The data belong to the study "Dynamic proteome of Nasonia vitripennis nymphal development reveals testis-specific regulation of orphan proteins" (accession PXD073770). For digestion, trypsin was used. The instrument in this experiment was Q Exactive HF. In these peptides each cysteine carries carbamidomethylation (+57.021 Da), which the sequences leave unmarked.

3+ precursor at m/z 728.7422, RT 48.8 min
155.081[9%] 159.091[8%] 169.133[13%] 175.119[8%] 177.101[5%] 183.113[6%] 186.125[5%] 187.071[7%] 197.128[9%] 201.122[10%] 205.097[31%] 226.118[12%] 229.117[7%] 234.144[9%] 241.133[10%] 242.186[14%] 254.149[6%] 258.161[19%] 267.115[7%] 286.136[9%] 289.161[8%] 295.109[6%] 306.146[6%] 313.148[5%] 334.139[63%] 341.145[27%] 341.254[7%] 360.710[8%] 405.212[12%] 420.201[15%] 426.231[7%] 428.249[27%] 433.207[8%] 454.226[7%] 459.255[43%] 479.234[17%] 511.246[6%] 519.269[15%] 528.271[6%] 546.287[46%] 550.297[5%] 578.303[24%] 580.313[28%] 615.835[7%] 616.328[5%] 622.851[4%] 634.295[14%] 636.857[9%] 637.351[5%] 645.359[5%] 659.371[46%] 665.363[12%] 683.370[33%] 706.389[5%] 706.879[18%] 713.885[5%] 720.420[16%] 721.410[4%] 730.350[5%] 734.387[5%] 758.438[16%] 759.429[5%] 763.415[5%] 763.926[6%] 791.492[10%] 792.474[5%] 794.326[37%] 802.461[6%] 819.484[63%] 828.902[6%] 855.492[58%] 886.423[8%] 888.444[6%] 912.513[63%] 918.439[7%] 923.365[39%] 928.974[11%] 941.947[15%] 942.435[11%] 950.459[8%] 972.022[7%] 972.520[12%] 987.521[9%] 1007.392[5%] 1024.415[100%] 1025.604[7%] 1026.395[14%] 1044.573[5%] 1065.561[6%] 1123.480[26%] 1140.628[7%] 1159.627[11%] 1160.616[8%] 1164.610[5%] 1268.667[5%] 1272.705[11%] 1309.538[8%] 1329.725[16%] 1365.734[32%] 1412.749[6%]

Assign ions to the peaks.
internal PG at 155.081, internal VP-CO at 169.133, internal IS-H2O at 183.113, internal AD at 187.071, internal VP at 197.128, internal IS at 201.122, internal PQ at 226.118, internal DL at 229.117, y2+ at 234.144, b2+ at 242.186, internal VPG at 254.149, internal SPQ at 313.148, internal PGAD at 341.145, b3+ at 341.254, b7++ at 360.710, internal ISPQ at 426.231, y8++ at 428.249, internal PGADL at 454.226, y4+ at 459.255, y5+ at 546.287, b12++ at 580.313, b13++ at 636.857, y6+ at 659.371, b14++ at 665.363, y14++ at 683.370, b7+ at 720.420, y7+ at 758.438, a8+ at 791.492, b8-NH3+ at 802.461, b8+ at 819.484, y8+ at 855.492, y9+ at 912.513, y20++ at 972.022, y20++ isotope at 972.520, y10+ at 1025.604, y11+ at 1140.628, b12+ at 1159.627, b13+ at 1272.705, b14+ at 1329.725, y14+ at 1365.734

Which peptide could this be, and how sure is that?
LKVNAGHVPGADLGPVISPQSK (99%)
Apparently also in the isolation window: FGEVTECDVMNR (2+, m/z 728.82): y1+ at 175.119, b2+ at 205.097, y2+ at 289.161, b3+ at 334.139, y3+ at 420.201, b4+ at 433.207, y4+ at 519.269, y5+ at 634.295, y6+ at 794.326, y7+ at 923.365, y8+ at 1024.415, y9+ at 1123.480